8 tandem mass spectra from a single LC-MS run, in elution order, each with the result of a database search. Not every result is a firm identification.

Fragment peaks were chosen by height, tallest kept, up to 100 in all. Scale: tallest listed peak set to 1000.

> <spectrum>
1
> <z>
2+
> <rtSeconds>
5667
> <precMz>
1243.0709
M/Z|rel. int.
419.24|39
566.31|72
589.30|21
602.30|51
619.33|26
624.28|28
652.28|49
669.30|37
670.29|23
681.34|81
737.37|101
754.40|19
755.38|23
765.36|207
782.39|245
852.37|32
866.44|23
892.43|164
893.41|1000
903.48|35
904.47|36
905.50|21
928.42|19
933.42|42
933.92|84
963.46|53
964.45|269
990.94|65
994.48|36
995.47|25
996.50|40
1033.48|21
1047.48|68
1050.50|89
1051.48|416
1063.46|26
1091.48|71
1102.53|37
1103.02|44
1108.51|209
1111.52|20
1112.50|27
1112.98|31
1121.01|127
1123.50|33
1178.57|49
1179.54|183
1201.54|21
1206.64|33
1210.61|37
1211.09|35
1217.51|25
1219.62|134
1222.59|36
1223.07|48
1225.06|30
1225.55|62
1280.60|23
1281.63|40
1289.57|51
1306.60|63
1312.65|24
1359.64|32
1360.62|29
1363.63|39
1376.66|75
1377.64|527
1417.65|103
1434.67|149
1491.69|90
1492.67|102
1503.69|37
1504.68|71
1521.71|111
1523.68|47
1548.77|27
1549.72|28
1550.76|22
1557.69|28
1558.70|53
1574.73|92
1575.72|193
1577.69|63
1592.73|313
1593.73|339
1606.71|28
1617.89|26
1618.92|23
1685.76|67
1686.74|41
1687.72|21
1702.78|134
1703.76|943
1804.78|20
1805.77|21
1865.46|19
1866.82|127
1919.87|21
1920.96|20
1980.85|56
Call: IMFLNYPNN[Deamidated]PTGASAPDDFFPR
Certainty: 65%
Close rivals: IMFLNYPN[Deamidated]NPTGASAPDDFFPR (35%)
Peak annotations, assuming the first: 419.24 y3; 566.31 y4; 681.34 y5; 893.41 y7; 964.45 y8; 1051.48 y9; 1179.54 y11; 1280.60 y12; 1377.64 y13; 1492.67 y14; 1606.71 y15; 1703.76 y16; 1866.82 y17; 933.92 y17++; 990.94 y18++; 1047.48 y19++; 1121.01 y20++; 619.33 b5; 782.39 b6; 1108.51 b9; 1306.60 b11; 1363.63 b12; 1434.67 b13; 1521.71 b14; 1592.73 b15; 1033.48 y9-H2O; 1359.64 y13-H2O; 1360.62 y13-NH3; 1685.76 y16-H2O; 1686.74 y16-NH3; 1112.50 y20-NH3++; 602.30 b5-NH3; 765.36 b6-NH3; 1091.48 b9-NH3; 1289.57 b11-NH3; 1417.65 b13-NH3; 1503.69 b14-H2O; 1504.68 b14-NH3; 1574.73 b15-H2O; 1575.72 b15-NH3; 1593.73 b15 isotope

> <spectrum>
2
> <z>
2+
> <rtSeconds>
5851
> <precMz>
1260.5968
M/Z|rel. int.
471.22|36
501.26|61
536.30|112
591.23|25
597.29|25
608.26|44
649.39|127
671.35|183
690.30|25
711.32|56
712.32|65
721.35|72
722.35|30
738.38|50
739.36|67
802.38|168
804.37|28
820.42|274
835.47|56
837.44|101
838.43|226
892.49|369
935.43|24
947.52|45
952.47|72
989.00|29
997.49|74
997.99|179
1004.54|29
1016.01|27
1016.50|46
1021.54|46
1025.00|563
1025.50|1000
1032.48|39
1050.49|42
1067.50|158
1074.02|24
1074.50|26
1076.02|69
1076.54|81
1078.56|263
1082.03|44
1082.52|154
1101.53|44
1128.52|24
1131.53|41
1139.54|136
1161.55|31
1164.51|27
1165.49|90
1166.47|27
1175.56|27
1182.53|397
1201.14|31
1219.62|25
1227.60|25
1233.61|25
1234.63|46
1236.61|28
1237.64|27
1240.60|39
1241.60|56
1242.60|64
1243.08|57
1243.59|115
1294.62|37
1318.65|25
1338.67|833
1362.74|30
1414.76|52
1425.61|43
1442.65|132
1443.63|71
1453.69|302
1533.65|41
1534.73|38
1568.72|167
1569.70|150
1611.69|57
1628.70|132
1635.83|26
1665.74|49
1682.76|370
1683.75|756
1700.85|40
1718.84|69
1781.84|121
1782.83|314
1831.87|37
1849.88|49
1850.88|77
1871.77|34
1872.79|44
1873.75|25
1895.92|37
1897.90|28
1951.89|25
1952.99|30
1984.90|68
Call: IENNPGLVN[Deamidated]DDPYGEGWLFELK
Certainty: 40%
Close rivals: IENN[Deamidated]PGLVNDDPYGEGWLFELK (20%); IEN[Deamidated]NPGLVNDDPYGEGWLFELK (20%)
Peak annotations, assuming the first: 536.30 y4; 649.39 y5; 835.47 y6; 892.49 y7; 1021.54 y8; 1078.56 y9; 1241.60 y10; 1338.67 y11; 1453.69 y12; 1568.72 y13; 1683.75 y14; 1782.83 y15; 1895.92 y16; 1025.50 y18++; 1082.52 y19++; 1139.54 y20++; 471.22 b4; 738.38 b7; 837.44 b8; 952.47 b9; 1067.50 b10; 1182.53 b11; 1442.65 b13; 1628.70 b15; 1984.90 b18; 1665.74 y14-H2O; 1016.50 y18-H2O++; 1074.02 y19-NH3++; 608.26 b6-NH3; 721.35 b7-NH3; 820.42 b8-NH3; 1050.49 b10-NH3; 1164.51 b11-H2O; 1165.49 b11-NH3; 1425.61 b13-NH3; 1611.69 b15-NH3; 597.29 int(PGLVN[Deamidated]D); 1242.60 y10 isotope

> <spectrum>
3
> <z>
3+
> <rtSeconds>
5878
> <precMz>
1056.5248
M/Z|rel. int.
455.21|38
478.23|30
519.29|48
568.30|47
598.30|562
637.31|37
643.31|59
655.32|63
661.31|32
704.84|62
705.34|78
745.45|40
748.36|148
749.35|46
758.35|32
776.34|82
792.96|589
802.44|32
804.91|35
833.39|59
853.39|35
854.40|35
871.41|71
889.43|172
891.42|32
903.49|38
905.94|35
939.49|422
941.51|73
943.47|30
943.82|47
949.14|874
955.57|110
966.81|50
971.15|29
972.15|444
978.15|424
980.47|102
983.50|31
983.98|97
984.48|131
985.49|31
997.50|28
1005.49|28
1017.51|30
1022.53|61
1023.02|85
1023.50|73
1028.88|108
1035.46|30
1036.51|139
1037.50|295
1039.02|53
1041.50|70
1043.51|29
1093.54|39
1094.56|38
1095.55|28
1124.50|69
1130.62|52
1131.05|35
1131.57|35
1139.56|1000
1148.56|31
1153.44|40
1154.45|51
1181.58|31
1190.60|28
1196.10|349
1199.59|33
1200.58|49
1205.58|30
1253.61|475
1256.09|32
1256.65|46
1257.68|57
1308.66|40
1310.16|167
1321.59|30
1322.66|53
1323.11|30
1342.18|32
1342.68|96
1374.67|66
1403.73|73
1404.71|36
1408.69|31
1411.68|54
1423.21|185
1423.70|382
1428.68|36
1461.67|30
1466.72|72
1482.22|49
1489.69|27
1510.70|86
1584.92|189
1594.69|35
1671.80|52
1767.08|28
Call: FSSPELDLPVDGVMALSPDLNSRYPFDGK with an M+1 precursor
Certainty: 90%
Close rivals: n/a
Monoisotopic mass: 3165.5329 Da
Peak annotations: 1408.69 y12; 704.84 y12++; 748.36 y13++; 804.91 y14++; 905.94 y16++; 983.98 y18++; 1041.50 y19++; 1139.56 y21++; 1196.10 y22++; 1253.61 y23++; 1310.16 y24++; 1374.67 y25++; 1423.21 y26++; 949.14 y26+++; 1466.72 y27++; 978.15 y27+++; 661.31 b6; 776.34 b7; 889.43 b8; 1200.58 b11; 1482.22 b27++; 1510.70 b28++; 1131.05 y21-NH3++; 643.31 b6-H2O; 871.41 b8-H2O; 455.21 int(PELD); 568.30 int(PELDL); 705.34 y12++ isotope; 1423.70 y26++ isotope

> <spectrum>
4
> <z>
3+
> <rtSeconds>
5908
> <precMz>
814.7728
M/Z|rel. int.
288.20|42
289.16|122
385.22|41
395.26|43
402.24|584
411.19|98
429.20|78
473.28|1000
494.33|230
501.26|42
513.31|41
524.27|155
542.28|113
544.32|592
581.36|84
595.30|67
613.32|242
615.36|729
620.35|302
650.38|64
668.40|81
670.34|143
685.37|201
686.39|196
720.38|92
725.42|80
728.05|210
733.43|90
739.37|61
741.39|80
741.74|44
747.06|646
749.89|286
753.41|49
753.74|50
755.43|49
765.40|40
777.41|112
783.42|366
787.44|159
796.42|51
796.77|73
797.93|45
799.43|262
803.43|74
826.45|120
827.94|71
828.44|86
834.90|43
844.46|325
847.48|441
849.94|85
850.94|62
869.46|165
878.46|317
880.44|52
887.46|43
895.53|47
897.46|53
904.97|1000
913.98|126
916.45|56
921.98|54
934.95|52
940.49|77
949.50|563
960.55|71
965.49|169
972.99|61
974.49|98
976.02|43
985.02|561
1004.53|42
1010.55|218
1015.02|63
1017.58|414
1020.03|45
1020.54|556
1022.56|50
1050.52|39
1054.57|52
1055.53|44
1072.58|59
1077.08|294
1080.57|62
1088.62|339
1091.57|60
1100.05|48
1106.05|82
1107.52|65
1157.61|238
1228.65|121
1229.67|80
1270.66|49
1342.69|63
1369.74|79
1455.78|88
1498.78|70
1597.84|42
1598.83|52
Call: IAPLVSSGGLDM[Oxidation]LVEVGTAAAAINR with an M+1 precursor
Certainty: 99%
Close rivals: n/a
Monoisotopic mass: 2440.2996 Da
Peak annotations: 289.16 y2; 402.24 y3; 473.28 y4; 544.32 y5; 615.36 y6; 686.39 y7; 787.44 y8; 844.46 y9; 1072.58 y11; 887.46 y18++; 974.49 y20++; 1080.57 y22++; 395.26 b4; 494.33 b5; 581.36 b6; 668.40 b7; 725.42 b8; 895.53 b10; 1010.55 b11; 1270.66 b13; 1369.74 b14; 1498.78 b15; 1597.84 b16; 385.22 y3-NH3; 826.45 y9-H2O; 1054.57 y11-H2O; 849.94 y17-H2O++; 878.46 y18-H2O++; 921.98 y19-H2O++; 965.49 y20-H2O++; 1015.02 y21-H2O++; 650.38 b7-H2O; 1598.83 b16 isotope

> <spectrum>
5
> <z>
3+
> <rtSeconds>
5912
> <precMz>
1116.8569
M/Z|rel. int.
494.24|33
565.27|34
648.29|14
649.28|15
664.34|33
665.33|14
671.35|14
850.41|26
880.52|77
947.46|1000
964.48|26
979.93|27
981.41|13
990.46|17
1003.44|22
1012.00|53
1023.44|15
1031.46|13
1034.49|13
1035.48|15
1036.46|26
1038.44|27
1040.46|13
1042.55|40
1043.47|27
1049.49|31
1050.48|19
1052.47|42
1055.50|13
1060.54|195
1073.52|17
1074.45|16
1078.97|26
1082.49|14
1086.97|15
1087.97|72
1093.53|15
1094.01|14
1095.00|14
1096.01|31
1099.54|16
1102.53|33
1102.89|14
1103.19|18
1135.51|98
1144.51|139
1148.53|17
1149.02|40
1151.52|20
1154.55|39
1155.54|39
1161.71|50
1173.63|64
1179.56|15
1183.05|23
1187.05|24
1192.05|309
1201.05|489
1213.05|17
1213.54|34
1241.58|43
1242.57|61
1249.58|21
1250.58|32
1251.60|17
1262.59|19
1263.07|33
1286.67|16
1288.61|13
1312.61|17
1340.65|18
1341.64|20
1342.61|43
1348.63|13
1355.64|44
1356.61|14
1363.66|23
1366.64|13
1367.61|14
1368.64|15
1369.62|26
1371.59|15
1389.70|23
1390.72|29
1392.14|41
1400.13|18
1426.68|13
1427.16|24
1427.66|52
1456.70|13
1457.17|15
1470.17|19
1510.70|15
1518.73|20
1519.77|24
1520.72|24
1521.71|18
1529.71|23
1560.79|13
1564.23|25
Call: TLDPAGAADHAMVIGDMYESELLPGEVAGFDR with an M+1 precursor
Certainty: 90%
Close rivals: n/a
Monoisotopic mass: 3346.5486 Da
Peak annotations: 494.24 y4; 565.27 y5; 664.34 y6; 850.41 y8; 947.46 y9; 1060.54 y10; 1173.63 y11; 1389.70 y13; 1518.73 y14; 1049.49 y19++; 1151.52 b12; 1250.58 b13; 1363.66 b14; 979.93 b19++; 1023.44 b20++; 1087.97 b21++; 1144.51 b22++; 1201.05 b23++; 1249.58 b24++; 1342.61 b26++; 1392.14 b27++; 1427.66 b28++; 1529.71 b30++; 1155.54 y21-H2O++; 1078.97 b21-H2O++; 1135.51 b22-H2O++; 1192.05 b23-H2O++

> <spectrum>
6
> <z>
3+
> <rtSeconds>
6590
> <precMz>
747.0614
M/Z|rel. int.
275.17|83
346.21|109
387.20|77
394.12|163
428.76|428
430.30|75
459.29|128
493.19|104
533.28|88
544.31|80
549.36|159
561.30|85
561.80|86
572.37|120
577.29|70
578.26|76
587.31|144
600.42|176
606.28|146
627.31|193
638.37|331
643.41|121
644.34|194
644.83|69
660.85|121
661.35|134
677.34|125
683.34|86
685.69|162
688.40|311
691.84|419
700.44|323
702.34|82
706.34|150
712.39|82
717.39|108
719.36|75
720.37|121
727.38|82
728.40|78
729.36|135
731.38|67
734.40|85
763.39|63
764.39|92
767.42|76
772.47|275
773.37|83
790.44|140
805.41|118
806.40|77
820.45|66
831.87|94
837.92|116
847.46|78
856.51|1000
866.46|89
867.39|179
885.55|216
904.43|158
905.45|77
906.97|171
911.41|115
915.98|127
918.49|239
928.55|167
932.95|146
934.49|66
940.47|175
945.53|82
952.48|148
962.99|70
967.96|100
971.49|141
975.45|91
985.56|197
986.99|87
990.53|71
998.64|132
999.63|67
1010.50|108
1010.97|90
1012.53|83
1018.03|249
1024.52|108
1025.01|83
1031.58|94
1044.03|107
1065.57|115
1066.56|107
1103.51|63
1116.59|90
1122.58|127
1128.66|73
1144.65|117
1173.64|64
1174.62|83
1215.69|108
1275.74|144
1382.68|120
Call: LTYGAAQ[Deamidated]VLFGMEPDLTLLGK with an M+1 precursor
Certainty: 90%
Close rivals: n/a
Monoisotopic mass: 2237.1654 Da
Peak annotations: 430.30 y4; 856.51 y8; 428.76 y8++; 985.56 y9; 1116.59 y10; 587.31 y11++; 660.85 y12++; 717.39 y13++; 1012.53 y19++; 577.29 b6; 706.34 b7; 805.41 b8; 918.49 b9; 1065.57 b10; 1122.58 b11; 1382.68 b13; 661.35 y12++ isotope

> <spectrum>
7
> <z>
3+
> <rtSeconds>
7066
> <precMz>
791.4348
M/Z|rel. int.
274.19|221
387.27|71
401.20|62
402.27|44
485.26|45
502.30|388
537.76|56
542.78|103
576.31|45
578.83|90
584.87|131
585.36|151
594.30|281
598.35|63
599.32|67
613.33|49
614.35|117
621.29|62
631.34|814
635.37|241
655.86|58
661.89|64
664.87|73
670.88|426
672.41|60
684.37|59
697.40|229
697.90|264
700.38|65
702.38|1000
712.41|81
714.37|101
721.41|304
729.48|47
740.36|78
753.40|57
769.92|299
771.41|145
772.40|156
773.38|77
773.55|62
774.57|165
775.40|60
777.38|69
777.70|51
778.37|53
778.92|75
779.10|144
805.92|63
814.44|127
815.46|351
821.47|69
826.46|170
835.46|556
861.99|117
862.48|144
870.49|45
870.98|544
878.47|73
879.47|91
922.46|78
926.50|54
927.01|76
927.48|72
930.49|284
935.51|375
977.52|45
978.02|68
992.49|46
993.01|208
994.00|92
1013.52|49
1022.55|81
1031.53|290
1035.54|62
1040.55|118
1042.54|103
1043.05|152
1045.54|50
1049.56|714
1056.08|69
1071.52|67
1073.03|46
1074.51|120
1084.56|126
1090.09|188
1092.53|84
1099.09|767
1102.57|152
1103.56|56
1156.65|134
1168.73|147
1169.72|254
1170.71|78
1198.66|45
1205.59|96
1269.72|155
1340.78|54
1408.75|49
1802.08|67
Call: IEEILSKTELLATDIAEDLVR with an M+1 precursor
Certainty: 99%
Close rivals: n/a
Monoisotopic mass: 2370.2894 Da
Peak annotations: 274.19 y2; 387.27 y3; 502.30 y4; 631.34 y5; 702.38 y6; 815.46 y7; 930.49 y8; 1031.53 y9; 1102.57 y10; 664.87 y12++; 753.40 y20+++; 485.26 b4; 598.35 b5; 1156.65 b10; 578.83 b10++; 1269.72 b11; 635.37 b11++; 670.88 b12++; 721.41 b13++; 778.92 b14++; 835.46 b15++; 870.98 b16++; 935.51 b17++; 993.01 b18++; 1049.56 b19++; 1099.09 b20++; 613.33 y5-H2O; 684.37 y6-H2O; 1013.52 y9-H2O; 1084.56 y10-H2O; 542.78 y10-H2O++; 599.32 y11-H2O++; 655.86 y12-H2O++; 771.41 y14-NH3++; 878.47 y16-H2O++; 1056.08 y19-H2O++; 661.89 b12-H2O++; 712.41 b13-H2O++; 769.92 b14-H2O++; 826.46 b15-H2O++; 861.99 b16-H2O++; 926.50 b17-H2O++; 1040.55 b19-H2O++; 1090.09 b20-H2O++; 401.20 int(LATD); 862.48 b16-H2O++ isotope; 927.01 b17-H2O++ isotope

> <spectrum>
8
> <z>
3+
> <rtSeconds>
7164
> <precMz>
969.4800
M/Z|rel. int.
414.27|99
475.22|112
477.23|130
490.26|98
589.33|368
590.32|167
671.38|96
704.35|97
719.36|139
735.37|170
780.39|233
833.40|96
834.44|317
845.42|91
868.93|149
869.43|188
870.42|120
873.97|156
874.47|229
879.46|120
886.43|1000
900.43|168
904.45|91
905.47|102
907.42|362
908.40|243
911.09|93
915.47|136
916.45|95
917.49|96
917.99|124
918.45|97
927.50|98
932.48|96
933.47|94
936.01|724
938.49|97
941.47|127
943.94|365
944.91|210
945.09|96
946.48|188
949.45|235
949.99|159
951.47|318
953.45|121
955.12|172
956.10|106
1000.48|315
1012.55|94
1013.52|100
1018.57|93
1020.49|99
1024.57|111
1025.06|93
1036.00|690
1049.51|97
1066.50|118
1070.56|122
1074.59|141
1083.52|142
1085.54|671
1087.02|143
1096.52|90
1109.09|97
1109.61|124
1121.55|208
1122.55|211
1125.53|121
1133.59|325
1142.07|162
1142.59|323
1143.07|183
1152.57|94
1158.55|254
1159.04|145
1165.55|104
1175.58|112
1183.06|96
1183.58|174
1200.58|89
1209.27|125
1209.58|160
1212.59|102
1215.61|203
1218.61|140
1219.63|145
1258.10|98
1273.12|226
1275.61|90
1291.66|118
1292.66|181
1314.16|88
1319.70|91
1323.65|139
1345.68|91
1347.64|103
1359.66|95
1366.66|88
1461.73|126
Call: YPVDFLVALDPDSIFEHLEDVGQGTK with an M+2 precursor
Certainty: 99%
Close rivals: n/a
Monoisotopic mass: 2903.4229 Da
Peak annotations: 490.26 y5; 589.33 y6; 704.35 y7; 833.40 y8; 946.48 y9; 1083.52 y10; 1212.59 y11; 1359.66 y12; 780.39 y14++; 886.43 y16++; 943.94 y17++; 1000.48 y18++; 1036.00 y19++; 1085.54 y20++; 1142.07 y21++; 1215.61 y22++; 1273.12 y23++; 475.22 b4; 735.37 b6; 834.44 b7; 905.47 b8; 1018.57 b9; 1133.59 b10; 1345.68 b12; 1158.55 b20++; 1066.50 y10-NH3; 1314.16 y24-NH3++

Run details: The peptides result from digestion with trypsin. Measured on LTQ Orbitrap Velos (CID).